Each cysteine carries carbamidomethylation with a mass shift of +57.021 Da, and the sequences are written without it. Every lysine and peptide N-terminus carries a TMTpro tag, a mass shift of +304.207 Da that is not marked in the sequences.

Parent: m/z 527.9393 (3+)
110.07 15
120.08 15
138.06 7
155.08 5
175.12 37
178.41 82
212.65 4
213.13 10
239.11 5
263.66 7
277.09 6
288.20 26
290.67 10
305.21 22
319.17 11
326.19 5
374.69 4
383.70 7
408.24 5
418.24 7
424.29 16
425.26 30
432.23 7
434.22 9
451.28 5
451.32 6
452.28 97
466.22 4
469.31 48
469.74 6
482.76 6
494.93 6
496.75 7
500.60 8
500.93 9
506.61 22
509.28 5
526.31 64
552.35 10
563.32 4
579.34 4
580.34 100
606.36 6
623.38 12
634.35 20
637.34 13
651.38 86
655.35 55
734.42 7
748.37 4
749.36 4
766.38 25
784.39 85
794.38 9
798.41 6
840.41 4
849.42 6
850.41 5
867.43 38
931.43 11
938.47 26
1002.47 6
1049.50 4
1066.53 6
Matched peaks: H immonium = 110.07; F immonium = 120.08; y1 = 175.12; y3++ = 213.13; int(TH) = 239.11; y4++ = 263.66; int(M(+15.99)E) = 277.09; y2 = 288.20; intact tag = 305.21; y5-H2O++ = 319.17; y6-H2O++ = 383.70; y3-NH3 = 408.24; a1 = 424.29; y3 = 425.26; y7-CH4SO++ = 434.22; b1 = 452.28; y7++ = 466.22; parent-CH4SO+++ = 506.61; y4-NH3 = 509.28; y4 = 526.31; a2 = 552.35; b2-NH3 = 563.32; b2 = 580.34; a3 = 623.38; b3-NH3 = 634.35; y5-H2O = 637.34; b3 = 651.38; y5 = 655.35; b4-CH4SO = 734.42; y6-H2O = 766.38; y6 = 784.39; b4 = 798.41; y7-CH4SO = 867.43; y7 = 931.43; y8-CH4SO = 938.47; y8 = 1002.47; y9-CH4SO = 1066.53
ID: FQAM(+15.99)EETHLR (99%)
Error: +1.2 ppm | Cleavages seen: 9 of 9 | Species: Homo sapiens | Precursor neutral mass: 1580.796 Da

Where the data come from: Organism: Homo sapiens. Cleavage enzyme: trypsin. Fragmentation was carried out by HCD, with Orbitrap Fusion Lumos as the instrument.